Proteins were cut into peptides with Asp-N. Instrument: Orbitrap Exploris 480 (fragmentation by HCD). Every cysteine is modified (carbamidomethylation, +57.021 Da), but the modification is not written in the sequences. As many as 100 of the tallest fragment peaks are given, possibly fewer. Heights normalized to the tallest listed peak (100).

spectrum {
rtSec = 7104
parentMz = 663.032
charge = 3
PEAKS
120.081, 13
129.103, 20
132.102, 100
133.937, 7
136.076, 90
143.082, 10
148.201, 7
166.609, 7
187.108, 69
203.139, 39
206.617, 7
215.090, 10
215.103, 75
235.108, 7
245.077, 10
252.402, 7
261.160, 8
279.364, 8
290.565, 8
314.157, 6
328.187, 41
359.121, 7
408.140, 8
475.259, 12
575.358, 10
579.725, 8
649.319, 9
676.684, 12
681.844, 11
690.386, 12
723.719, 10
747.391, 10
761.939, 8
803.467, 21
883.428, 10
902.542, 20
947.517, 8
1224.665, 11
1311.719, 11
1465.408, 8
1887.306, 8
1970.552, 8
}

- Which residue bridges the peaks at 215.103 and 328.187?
  Taking the difference yields 113.084, in agreement with leucine or isoleucine (L/I), residue mass 113.084.

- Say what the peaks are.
  132.102 [y1], 203.139 [y2], 215.103 [b2], 328.187 [b3], 475.259 [b4], 690.386 [b6], 803.467 [b7], 902.542 [b8], 187.108 [a2], 143.082 [internal-AA], 235.108 [internal-FS], 245.077 [internal-DE], 261.160 [internal-LF], 408.140 [internal-YDE], 120.081 [immonium F], 136.076 [immonium Y]

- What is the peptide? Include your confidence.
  {"DVLFSKLVKYDELYAAL": "firm"}

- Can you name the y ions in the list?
  y1 and y2.

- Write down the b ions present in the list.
  b2, b3, b4, b6, b7 and b8.